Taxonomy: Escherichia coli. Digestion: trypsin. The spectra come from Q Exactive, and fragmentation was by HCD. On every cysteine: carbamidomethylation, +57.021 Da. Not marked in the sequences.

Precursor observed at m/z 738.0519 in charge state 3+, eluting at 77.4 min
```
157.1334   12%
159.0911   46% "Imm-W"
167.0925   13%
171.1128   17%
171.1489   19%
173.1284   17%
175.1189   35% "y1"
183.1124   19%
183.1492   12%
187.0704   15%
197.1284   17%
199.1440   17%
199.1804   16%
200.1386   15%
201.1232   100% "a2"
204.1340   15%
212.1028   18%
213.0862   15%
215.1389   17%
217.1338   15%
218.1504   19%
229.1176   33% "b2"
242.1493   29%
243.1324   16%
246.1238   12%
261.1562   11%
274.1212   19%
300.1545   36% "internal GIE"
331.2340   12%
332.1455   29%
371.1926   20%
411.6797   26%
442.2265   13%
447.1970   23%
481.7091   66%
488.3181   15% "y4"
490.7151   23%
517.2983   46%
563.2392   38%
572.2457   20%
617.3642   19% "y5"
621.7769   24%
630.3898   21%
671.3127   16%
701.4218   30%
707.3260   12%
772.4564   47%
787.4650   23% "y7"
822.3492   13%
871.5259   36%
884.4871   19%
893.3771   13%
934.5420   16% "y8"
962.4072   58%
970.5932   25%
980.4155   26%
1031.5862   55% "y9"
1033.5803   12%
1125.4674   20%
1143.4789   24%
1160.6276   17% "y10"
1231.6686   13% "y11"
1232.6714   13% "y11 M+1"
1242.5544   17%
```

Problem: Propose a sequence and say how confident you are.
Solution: DLSWITQHAEPFGIEITVR (confidence 0.99)

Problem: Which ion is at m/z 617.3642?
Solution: The peak at m/z 617.3642 comes from y5, that is, the last 5 residues (EITVR), charge 1+.

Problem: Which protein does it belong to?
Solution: Aminomethyltransferase (gcvT, Q8XD32), residues 121 to 139.